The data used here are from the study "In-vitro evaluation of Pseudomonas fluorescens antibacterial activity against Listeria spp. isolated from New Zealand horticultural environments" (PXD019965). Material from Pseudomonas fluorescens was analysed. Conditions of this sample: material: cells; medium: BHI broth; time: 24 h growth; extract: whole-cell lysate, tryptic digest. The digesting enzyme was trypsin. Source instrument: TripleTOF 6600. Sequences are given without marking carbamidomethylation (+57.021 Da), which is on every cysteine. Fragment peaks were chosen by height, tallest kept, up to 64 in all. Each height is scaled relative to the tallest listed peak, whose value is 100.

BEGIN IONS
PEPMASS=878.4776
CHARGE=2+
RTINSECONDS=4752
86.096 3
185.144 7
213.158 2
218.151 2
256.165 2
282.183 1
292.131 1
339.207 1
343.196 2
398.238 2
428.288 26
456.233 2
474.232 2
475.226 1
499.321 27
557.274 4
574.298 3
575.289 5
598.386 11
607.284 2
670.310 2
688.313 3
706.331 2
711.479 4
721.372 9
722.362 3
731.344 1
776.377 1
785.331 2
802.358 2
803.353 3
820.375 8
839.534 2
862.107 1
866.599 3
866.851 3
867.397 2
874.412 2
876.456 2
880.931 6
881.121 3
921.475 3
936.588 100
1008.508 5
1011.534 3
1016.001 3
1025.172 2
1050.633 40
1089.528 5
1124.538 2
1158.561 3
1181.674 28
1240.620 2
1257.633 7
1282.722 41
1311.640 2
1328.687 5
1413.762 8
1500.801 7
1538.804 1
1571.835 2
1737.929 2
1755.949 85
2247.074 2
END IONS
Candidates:
1. LAASMTMNPQLVAPIAK	99%
Modified residues: none
Elemental formula: C77H134N20O22S2
Calculated mass: 1754.9423 Da
Precursor error: -0.9 ppm
Intensity explained: 84%
Assigned peaks:
218.151 → y2
428.288 → y4
499.321 → y5
598.386 → y6
711.479 → y7
839.534 → y8
936.588 → y9
1050.633 → y10
1181.674 → y11
1282.722 → y12
1413.762 → y13
1500.801 → y14
1571.835 → y15
256.165 → b3
343.196 → b4
474.232 → b5
575.289 → b6
706.331 → b7
820.375 → b8
1158.561 → b11
1257.633 → b12
1328.687 → b13
1538.804 → b15
456.233 → b5-18
557.274 → b6-18
688.313 → b7-18
802.358 → b8-18
803.353 → b8-17
1240.620 → b12-17
1311.640 → b13-17
1755.949 → prec
213.158 → internal LV
282.183 → internal API
86.096 → imm(L/I)